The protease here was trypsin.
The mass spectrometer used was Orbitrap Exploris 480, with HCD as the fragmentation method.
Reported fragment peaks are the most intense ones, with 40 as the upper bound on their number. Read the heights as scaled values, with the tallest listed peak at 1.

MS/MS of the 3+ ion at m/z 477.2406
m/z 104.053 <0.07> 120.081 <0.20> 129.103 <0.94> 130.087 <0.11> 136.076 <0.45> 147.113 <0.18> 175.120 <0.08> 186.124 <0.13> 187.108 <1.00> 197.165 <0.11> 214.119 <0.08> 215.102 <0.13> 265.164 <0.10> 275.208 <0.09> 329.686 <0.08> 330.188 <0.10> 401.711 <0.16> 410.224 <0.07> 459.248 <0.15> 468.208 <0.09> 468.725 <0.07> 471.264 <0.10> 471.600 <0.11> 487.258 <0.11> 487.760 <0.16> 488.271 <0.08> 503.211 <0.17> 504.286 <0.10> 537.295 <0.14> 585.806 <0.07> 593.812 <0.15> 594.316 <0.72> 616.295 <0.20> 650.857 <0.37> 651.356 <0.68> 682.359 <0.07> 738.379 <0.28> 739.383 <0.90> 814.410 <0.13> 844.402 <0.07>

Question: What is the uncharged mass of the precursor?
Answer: Multiplying (m/z − 1.00728) by 3 gives a neutral mass of 1428.700 Da.

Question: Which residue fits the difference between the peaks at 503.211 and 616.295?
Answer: Difference 113.084, in line with leucine or isoleucine (L/I) (residue mass 113.084).

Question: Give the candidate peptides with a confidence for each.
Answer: KSGDDLYFNDKK, probability 0.99

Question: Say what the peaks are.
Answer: 120.081 = imm(F), 129.103 = y1-H2O, 130.087 = y1-NH3, 136.076 = imm(Y), 147.113 = y1, 187.108 = y3-NH3++, 275.208 = y2, 503.211 = b5, 616.295 = b6, 814.410 = y6

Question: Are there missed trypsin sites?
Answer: Yes: after K1 and K11 (2 in all).

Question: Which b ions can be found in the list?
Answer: b5 and b6.